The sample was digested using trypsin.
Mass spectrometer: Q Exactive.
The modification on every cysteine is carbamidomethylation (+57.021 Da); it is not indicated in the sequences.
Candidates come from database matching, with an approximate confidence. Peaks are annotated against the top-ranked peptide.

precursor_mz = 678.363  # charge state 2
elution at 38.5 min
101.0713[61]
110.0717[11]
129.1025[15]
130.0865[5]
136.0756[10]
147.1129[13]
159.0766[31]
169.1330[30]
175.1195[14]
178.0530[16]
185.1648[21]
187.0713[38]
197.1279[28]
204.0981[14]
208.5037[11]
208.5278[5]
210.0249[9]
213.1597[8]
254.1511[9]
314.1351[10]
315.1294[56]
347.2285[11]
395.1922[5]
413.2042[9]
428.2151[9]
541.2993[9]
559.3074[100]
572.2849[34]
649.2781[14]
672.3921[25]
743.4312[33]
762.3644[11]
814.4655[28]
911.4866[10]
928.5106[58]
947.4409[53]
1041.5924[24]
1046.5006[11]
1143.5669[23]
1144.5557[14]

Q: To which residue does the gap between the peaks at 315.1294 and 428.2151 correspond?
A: Gap 113.0857: leucine or isoleucine (L/I), residue mass 113.0841.

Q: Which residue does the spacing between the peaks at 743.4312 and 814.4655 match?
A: The separation is 71.0343, consistent with alanine (A) at residue mass 71.0371.

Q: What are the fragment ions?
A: Q immonium (101.0713) | y1-H2O+ (129.1025) | y1-NH3+ (130.0865) | y1+ (147.1129) | a2+ (159.0766) | b2+ (187.0713) | int. PDT (314.1351) | b3+ (315.1294) | y3+ (347.2285) | int. PDTV (413.2042) | b4+ (428.2151) | y5-H2O+ (541.2993) | y5+ (559.3074) | y6+ (672.3921) | y7+ (743.4312) | y8+ (814.4655) | y9-NH3+ (911.4866) | y9+ (928.5106) | y10+ (1041.5924)

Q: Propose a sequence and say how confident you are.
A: DAQLNAALPDTVK
Probability correct: 99%
Likely co-fragmented peptide: VLPVGQLTDEER, charge 2, m/z 678.36; its peaks: y1+ (175.1195) | b2+ (213.1597) | y5+ (649.2781) | y6+ (762.3644) | y8+ (947.4409) | y10+ (1143.5669)